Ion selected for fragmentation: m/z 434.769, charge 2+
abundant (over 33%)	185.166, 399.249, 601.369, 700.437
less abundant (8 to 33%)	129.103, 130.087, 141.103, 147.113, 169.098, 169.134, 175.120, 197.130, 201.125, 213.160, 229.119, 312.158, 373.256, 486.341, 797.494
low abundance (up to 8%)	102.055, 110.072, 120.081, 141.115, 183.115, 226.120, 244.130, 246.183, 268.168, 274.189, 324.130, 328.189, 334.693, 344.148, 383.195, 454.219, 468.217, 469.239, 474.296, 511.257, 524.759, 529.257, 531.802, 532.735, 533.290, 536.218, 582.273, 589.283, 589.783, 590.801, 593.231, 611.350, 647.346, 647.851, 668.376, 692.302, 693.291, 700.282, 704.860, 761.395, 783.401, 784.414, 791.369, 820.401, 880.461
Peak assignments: 175.12 (y1), 274.19 (y2), 373.26 (y3), 486.34 (y4), 601.37 (y5), 700.44 (y6), 797.49 (y7), 399.25 (y7 2+), 169.10 (b2), 268.17 (b3), 383.20 (b4), 141.10 (a2), 169.13 (internal PV-CO), 197.13 (internal PV), 201.13 (internal DL-CO), 229.12 (internal DL), 312.16 (internal PVD), 328.19 (internal VDL)
Top candidate: APVDLVVR
P(correct): 99%
Chemical formula: C39H69N11O11
Monoisotopic mass: 867.5178 Da
Share of listed intensity explained: 64%
Bond coverage: 7 of 7
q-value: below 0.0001
Protein's organism: Nitratidesulfovibrio vulgaris
Neutral mass: 867.523 Da
Probably co-isolated: IVLDLDKGPDGHEVVK (4+, m/z 434.24): 147.11 (y1), 213.16 (b2), 246.18 (y2), 474.30 (y4), 611.35 (y5), 668.38 (y6), 783.40 (y7), 880.46 (y8)

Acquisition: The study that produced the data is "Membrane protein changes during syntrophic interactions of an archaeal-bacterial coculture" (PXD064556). Species in the dataset: Nitratidesulfovibrio vulgaris str. Hildenborough and Methanococcus maripaludis S2. Sample details: material: whole cells; medium: CCMA medium, anaerobic, 37 °C; time: stationary phase. Proteolysis: trypsin. Instrument: Orbitrap Exploris 480, HCD.